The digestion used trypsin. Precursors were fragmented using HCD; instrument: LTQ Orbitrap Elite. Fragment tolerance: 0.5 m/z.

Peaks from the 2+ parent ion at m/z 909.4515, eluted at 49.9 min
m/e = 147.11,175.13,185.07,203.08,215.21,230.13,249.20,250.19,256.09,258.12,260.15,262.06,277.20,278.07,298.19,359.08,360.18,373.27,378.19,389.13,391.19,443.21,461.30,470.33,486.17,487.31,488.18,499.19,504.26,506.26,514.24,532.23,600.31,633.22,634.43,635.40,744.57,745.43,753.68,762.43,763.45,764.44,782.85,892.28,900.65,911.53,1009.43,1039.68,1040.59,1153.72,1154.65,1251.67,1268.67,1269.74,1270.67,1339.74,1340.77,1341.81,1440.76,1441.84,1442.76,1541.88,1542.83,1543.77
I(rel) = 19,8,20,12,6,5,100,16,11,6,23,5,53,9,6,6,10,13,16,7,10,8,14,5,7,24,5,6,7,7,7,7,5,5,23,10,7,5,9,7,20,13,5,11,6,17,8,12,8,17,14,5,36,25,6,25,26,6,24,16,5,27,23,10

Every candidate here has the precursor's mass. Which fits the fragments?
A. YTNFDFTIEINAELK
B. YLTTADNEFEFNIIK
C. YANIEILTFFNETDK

YLTTADNEFEFNIIK, option B. Totals of matched b and y ions: 3 for A, 14 for B and 4 for C.

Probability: 99%
Peak annotations: y1 at 147.11; a2 at 249.20; y2 at 260.15; b2 at 277.20; b3-H2O at 360.18; y3 at 373.27; b3 at 378.19; b4-H2O at 461.30; y4-NH3 at 470.33; y4 at 487.31; y4 isotope at 488.18; b5-H2O at 532.23; y5 at 634.43; y5 isotope at 635.40; y6 at 763.45; parent-H2O++ at 900.65; y8 at 1039.68; y8 isotope at 1040.59; y9 at 1153.72; y9 isotope at 1154.65; y10-NH3 at 1251.67; y10 at 1268.67; y10 isotope at 1269.74; y11 at 1339.74; y11 isotope at 1340.77; y12 at 1440.76; y12 isotope at 1441.84; y13 at 1541.88; y13 isotope at 1542.83